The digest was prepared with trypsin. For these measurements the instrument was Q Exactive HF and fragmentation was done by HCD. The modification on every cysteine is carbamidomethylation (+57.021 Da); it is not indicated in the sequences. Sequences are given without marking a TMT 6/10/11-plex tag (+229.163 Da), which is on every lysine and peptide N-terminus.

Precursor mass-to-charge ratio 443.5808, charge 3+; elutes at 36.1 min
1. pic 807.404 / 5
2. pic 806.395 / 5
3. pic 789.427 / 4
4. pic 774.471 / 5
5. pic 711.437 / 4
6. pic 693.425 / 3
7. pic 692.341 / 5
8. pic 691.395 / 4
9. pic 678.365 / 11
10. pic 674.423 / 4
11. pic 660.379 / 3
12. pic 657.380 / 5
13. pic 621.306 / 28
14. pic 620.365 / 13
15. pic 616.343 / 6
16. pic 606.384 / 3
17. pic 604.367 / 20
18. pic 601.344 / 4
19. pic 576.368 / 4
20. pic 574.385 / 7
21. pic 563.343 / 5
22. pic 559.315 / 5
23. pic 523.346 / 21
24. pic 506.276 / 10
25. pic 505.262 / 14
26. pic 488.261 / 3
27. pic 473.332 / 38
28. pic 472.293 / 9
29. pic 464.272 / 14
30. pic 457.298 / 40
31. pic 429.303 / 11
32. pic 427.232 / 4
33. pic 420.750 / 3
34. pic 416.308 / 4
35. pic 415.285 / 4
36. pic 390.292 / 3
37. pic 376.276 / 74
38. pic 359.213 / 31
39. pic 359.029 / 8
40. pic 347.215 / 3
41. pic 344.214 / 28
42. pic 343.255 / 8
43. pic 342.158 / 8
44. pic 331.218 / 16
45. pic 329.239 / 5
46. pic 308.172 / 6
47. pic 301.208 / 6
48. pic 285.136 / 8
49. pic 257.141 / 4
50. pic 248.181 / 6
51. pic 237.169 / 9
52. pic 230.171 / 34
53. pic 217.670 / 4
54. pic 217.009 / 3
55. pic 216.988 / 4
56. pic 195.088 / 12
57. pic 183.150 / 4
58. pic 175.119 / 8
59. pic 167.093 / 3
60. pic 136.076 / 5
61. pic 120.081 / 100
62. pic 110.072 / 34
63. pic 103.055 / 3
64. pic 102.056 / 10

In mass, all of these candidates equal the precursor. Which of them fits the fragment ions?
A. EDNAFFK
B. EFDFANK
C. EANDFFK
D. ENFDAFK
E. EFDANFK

Best fit: E

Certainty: almost certain, 99%
Fragment assignments: {"120.08": "immonium F", "376.28": "y1", "230.17": "intact tag", "359.21": "b1", "621.31": "b3", "523.35": "y2", "331.22": "a1", "620.37": "y3-NH3", "102.06": "immonium E", "506.28": "b2", "692.34": "b4", "806.40": "b5", "691.40": "y4-NH3", "488.26": "b2-H2O"}